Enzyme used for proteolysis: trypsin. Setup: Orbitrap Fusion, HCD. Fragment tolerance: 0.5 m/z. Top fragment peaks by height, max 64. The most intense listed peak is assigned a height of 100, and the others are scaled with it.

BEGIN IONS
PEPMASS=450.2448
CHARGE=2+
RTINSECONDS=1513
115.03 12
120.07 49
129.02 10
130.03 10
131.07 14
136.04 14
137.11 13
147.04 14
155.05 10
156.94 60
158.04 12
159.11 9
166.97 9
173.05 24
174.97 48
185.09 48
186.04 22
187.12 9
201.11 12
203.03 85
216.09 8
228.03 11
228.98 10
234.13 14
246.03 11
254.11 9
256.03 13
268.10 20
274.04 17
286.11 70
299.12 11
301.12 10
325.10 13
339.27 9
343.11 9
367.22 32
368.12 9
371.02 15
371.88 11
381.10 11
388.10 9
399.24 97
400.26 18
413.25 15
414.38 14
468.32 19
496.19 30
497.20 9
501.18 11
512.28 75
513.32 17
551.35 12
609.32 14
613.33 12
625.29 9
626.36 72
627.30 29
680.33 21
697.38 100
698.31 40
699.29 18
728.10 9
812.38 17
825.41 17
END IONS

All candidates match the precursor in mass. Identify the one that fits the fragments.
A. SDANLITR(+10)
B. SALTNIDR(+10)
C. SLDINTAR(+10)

Option: A; peptide: SDANLITR(+10). Matched fragment ions of the b and y series: 11 for A, 5 for B and 5 for C.

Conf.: confident
Annotated peaks: y1 (185.09), y2 (286.11), y3 (399.24), y4 (512.28), y5 (626.36), y6 (697.38), y7 (812.38), b2 (203.03), b3 (274.04), b4 (388.10), b5 (501.18), y2-H2O (268.10), y5-NH3 (609.32), y6-NH3 (680.33), b3-H2O (256.03), a2 (174.97), a3 (246.03), y3 iso1 (400.26), y4 iso1 (513.32), y5 iso1 (627.30), y6 iso1 (698.31)